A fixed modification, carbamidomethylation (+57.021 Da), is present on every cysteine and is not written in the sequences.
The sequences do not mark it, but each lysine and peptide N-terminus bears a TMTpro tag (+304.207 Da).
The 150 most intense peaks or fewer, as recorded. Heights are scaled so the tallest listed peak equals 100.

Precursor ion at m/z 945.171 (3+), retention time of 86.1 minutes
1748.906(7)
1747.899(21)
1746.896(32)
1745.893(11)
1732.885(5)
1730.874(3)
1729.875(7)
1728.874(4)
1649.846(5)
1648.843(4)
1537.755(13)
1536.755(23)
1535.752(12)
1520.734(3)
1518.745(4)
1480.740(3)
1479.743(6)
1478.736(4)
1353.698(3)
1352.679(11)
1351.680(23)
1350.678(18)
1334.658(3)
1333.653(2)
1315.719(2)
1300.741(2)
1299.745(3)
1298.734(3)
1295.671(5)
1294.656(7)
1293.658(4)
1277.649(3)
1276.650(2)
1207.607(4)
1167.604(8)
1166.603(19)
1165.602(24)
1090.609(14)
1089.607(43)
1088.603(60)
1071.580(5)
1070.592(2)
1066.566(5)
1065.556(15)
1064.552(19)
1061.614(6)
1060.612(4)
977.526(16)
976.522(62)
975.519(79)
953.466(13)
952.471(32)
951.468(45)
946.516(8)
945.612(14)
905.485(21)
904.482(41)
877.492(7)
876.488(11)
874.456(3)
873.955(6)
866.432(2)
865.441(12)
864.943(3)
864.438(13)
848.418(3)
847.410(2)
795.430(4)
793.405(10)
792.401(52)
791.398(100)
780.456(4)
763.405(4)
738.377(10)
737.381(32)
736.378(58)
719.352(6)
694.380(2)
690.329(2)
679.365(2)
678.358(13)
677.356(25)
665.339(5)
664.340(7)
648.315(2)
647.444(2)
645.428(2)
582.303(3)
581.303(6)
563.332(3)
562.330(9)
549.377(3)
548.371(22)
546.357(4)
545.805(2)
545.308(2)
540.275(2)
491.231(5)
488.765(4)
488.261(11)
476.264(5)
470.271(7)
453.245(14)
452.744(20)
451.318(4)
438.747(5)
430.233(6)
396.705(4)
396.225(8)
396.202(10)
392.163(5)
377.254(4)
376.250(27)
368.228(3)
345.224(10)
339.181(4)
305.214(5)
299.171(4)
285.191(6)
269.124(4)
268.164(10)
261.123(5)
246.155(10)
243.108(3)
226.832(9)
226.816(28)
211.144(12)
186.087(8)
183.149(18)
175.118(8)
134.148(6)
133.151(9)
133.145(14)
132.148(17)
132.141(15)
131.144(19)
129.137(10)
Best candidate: AWDNIALPIGQGQTISQPYMVAR
Estimated confidence: almost certain
Modifications: only the fixed ones
Intensity explained: 77%
Cleavages seen: 21 of 22
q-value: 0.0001
Residues the ladder does not order: P18-Y19
What each peak is:
| m/z | ion |
|---|---|
| 175.118 | y1 |
| 246.155 | y2 |
| 345.224 | y3 |
| 476.264 | y4 |
| 736.378 | y6 |
| 864.438 | y7 |
| 951.468 | y8 |
| 1064.552 | y9 |
| 1165.602 | y10 |
| 1293.658 | y11 |
| 1350.678 | y12 |
| 1478.736 | y13 |
| 1535.752 | y14 |
| 1648.843 | y15 |
| 1745.893 | y16 |
| 376.250 | b1 |
| 562.330 | b2 |
| 677.356 | b3 |
| 791.398 | b4 |
| 904.482 | b5 |
| 975.519 | b6 |
| 1088.603 | b7 |
| 1298.734 | b9 |
| 719.352 | y6-NH3 |
| 847.410 | y7-NH3 |
| 1333.653 | y12-NH3 |
| 1518.745 | y14-NH3 |
| 1728.874 | y16-NH3 |
| 1070.592 | b7-H2O |
| 1071.580 | b7-NH3 |
| 763.405 | a4 |
| 876.488 | a5 |
| 1060.612 | a7 |
| 183.149 | int. LP-CO |
| 186.087 | int. GQ |
| 211.144 | int. LP |
| 243.108 | int. GQG |
| 261.123 | int. PY |
| 268.164 | int. PIG |
| 299.171 | int. NIA |
| 392.163 | int. PYM |
| 396.225 | int. PIGQ |
| 453.245 | int. PIGQG |
| 491.231 | int. PYMV |
| 581.303 | int. PIGQGQ |
| 305.214 | tag ion |
| 129.137 | reporter |
| 131.144 | reporter |
| 132.141 | reporter |
| 132.148 | reporter |
| 133.145 | reporter |
| 133.151 | reporter |
| 134.148 | reporter |
| 377.254 | b1 13C |
| 563.332 | b2 13C |
| 582.303 | int. PIGQGQ 13C |
| 678.358 | b3 13C |
| 679.365 | b3 13C2 |
| 737.381 | y6 13C |
| 792.401 | b4 13C |
| 793.405 | b4 13C2 |
| 865.441 | y7 13C |
| 877.492 | a5 13C |
| 905.485 | b5 13C |
| 952.471 | y8 13C |
| 976.522 | b6 13C |
| 977.526 | b6 13C2 |
| 1065.556 | y9 13C |
| 1066.566 | y9 13C2 |
| 1089.607 | b7 13C |
| 1090.609 | b7 13C2 |
| 1166.603 | y10 13C |
| 1167.604 | y10 13C2 |
| 1299.745 | b9 13C |
| 1300.741 | b9 13C2 |
| 1334.658 | y12-NH3 13C |
| 1351.680 | y12 13C |
| 1352.679 | y12 13C2 |
| 1479.743 | y13 13C |
| 1480.740 | y13 13C2 |
| 1649.846 | y15 13C |
| 1729.875 | y16-NH3 13C |
| 1730.874 | y16-NH3 13C2 |

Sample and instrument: Protein digestion was performed with trypsin. Acquisition instrument: Orbitrap Fusion Lumos.